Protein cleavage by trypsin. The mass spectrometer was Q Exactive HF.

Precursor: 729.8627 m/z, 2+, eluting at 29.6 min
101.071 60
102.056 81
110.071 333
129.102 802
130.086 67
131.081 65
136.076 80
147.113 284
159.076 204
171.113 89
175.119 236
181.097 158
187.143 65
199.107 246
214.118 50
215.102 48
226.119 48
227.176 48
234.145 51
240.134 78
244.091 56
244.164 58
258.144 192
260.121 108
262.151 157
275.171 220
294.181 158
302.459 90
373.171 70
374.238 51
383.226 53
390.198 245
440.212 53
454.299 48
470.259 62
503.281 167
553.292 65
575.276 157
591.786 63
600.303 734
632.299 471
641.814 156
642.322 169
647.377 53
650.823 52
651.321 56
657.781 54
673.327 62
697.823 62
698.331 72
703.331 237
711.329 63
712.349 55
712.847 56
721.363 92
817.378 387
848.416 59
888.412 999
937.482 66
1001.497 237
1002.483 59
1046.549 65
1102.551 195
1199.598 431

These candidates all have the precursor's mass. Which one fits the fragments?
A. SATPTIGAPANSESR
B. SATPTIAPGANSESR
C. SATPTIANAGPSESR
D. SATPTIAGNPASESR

SATPTIANAGPSESR, listed as C. Counting the matched b and y ions gives 10 for A, 11 for B, 14 for C and 11 for D.

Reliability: 0.99
Peak identities:
| m/z | ion |
|---|---|
| 102.06 | imm. E |
| 131.08 | a2 |
| 159.08 | b2 |
| 171.11 | internal TP-CO |
| 175.12 | y1 |
| 181.10 | internal TP-H2O |
| 199.11 | internal TP |
| 226.12 | internal AGP |
| 260.12 | b3 |
| 262.15 | y2 |
| 383.23 | internal PTIA |
| 440.21 | b5-H2O |
| 553.29 | b6-H2O |
| 575.28 | y5 |
| 591.79 | y12-NH3++ |
| 600.30 | y12++ |
| 632.30 | y6 |
| 641.81 | y13-H2O++ |
| 642.32 | y13-H2O++ 13C |
| 650.82 | y13++ |
| 651.32 | y13++ 13C |
| 703.33 | y7 |
| 817.38 | y8 |
| 888.41 | y9 |
| 1001.50 | y10 |
| 1102.55 | y11 |
| 1199.60 | y12 |